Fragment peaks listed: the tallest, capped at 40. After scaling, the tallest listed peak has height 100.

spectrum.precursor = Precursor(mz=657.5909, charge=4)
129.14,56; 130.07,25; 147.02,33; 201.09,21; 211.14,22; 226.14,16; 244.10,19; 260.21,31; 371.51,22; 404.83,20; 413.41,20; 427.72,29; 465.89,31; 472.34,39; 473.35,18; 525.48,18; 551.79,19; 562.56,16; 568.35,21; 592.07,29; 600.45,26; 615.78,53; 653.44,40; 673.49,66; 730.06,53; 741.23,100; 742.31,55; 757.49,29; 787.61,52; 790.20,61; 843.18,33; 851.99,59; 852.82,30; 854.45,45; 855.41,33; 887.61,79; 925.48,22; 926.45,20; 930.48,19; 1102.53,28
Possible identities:
- ARPFPDGLAEDIDKGDVSARQELK | high, 99%
Chemical formula: C113H183N33O39
Monoisotopic mass: 2626.3351 Da
Measured neutral mass: 2626.334 Da
Assignments:
b7: 741.23
y16^2: 887.61
y5 or y12^2: 673.49
b22^3: 790.20
y15^2: 851.99
y1-H2O: 129.14
b7+i: 742.31
y11^2: 615.78
y13^2: 730.06
y14^2: 787.61
b8: 854.45
parent-H2O^4: 653.44
b4: 472.34
y1: 147.02
y2: 260.21
y8^2: 465.89
b8^2: 427.72
y16^3: 592.07
y10: 1102.53
b7^2: 371.51
b9: 925.48
b2-NH3: 211.14
y15^3: 568.35
y10^2: 551.79
y8: 930.48
y14^3: 525.48

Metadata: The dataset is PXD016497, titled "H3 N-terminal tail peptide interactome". Species: Xenopus laevis. Protein digestion was performed with trypsin. Acquisition: HCD on Orbitrap Fusion. Low-resolution MS/MS; allow 0.5 m/z on fragment masses.